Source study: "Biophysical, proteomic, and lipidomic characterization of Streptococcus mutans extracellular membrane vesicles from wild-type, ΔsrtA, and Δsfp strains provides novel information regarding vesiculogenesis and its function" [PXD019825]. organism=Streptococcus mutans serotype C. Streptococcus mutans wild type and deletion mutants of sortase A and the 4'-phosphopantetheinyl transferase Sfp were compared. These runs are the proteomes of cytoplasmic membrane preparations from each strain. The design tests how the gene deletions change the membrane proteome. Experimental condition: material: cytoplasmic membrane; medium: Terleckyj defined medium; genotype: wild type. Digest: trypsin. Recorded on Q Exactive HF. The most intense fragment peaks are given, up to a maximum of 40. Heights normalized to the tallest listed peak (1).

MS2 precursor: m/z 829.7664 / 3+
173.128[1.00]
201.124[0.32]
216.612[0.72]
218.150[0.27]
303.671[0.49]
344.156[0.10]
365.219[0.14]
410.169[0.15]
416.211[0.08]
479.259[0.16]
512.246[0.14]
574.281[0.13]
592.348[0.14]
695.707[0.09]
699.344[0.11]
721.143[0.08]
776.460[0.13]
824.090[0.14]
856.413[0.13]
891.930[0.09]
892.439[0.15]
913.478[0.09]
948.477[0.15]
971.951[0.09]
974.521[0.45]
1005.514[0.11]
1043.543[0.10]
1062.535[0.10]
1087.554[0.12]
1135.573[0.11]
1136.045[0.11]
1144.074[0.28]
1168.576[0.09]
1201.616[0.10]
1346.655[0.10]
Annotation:
218.150  y2
365.219  y3
479.259  y4
592.348  y5
776.460  y7
974.521  y17++
1144.074  y20++
201.124  b2
856.413  b15++
891.930  b16++
948.477  b17++
1135.573  b20++
173.128  a2
824.090  prec-NH3+++
892.439  b16++ isotope
Putative IDs:
* TVDSHSQLDRKESLDAILNFAK, highly likely
PTMs: none
Elemental formula: C107H175N31O37
Monoisotopic mass: 2486.2765 Da
Organism: Streptococcus mutans
Order not shown by the fragments: T1-V2, D3-H5, S6-D15, A21-K22